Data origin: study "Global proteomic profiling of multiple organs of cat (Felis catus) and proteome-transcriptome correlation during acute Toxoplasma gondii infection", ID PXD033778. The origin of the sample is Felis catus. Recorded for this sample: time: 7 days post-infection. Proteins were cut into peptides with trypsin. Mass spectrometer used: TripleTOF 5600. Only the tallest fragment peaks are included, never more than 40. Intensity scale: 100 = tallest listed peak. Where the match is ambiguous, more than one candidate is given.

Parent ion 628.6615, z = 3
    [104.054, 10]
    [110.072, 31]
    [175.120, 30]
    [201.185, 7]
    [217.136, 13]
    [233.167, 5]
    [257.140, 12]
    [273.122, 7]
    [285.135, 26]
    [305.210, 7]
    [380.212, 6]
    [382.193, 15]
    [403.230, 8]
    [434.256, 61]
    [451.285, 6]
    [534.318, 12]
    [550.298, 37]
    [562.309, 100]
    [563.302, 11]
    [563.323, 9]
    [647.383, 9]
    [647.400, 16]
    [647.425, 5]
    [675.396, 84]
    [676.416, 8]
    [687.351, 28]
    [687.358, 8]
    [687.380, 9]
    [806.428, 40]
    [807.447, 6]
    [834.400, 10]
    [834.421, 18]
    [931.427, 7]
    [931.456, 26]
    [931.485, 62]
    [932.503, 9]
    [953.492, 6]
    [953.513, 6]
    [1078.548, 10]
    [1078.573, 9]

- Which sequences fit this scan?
  (+304.21)-EQLMFPFHFLDR
Certainty: 0.99

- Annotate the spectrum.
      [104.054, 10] M immonium
    [110.072, 31] H immonium
    [175.120, 30] y1
    [201.185, 7] ?
    [217.136, 13] ?
    [233.167, 5] ?
    [257.140, 12] internal FH-CO
    [273.122, 7] y2-NH3
    [285.135, 26] internal FH
    [305.210, 7] intact tag
    [380.212, 6] ?
    [382.193, 15] ?
    [403.230, 8] y3
    [434.256, 61] b1
    [451.285, 6] ?
    [534.318, 12] a2
    [550.298, 37] y4
    [562.309, 100] b2
    [563.302, 11] ?
    [563.323, 9] ?
    [647.383, 9] ?
    [647.400, 16] a3
    [647.425, 5] ?
    [675.396, 84] b3
    [676.416, 8] ?
    [687.351, 28] ?
    [687.358, 8] y5
    [687.380, 9] ?
    [806.428, 40] b4
    [807.447, 6] ?
    [834.400, 10] ?
    [834.421, 18] y6
    [931.427, 7] ?
    [931.456, 26] ?
    [931.485, 62] y7
    [932.503, 9] ?
    [953.492, 6] ?
    [953.513, 6] b5
    [1078.548, 10] y8
    [1078.573, 9] ?